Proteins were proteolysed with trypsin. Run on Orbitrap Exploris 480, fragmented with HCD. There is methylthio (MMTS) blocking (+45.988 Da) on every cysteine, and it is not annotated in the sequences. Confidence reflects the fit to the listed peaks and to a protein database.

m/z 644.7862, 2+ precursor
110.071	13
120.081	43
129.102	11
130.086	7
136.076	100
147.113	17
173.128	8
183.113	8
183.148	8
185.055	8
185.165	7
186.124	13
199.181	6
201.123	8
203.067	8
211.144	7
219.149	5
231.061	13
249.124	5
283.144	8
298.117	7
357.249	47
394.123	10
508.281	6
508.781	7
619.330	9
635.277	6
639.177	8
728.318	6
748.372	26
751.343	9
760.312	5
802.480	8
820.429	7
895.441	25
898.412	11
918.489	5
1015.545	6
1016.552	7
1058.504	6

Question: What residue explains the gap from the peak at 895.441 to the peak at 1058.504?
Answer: The spacing comes out at 163.063. That corresponds to tyrosine (Y), residue mass 163.063.

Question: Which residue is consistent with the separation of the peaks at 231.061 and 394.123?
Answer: The two peaks differ by 163.062; this matches tyrosine (Y), residue mass 163.063.

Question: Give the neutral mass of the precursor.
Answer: 1287.558 Da, obtained as 2 × (m/z − 1.00728).

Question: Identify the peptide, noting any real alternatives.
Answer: DDYFECIPLK
Estimated confidence: confident, 99%
Lower-ranked matches: n/a

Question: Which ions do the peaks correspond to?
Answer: y1 at 147.11, y3 at 357.25, y5 at 619.33, y6 at 748.37, y7 at 895.44, y8 at 1058.50, b2 at 231.06, b3 at 394.12, y1-H2O at 129.10, y1-NH3 at 130.09, a2 at 203.07, int(IP-CO) at 183.15, int(IP) at 211.14, immonium F at 120.08, immonium Y at 136.08

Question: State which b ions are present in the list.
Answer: b2 and b3.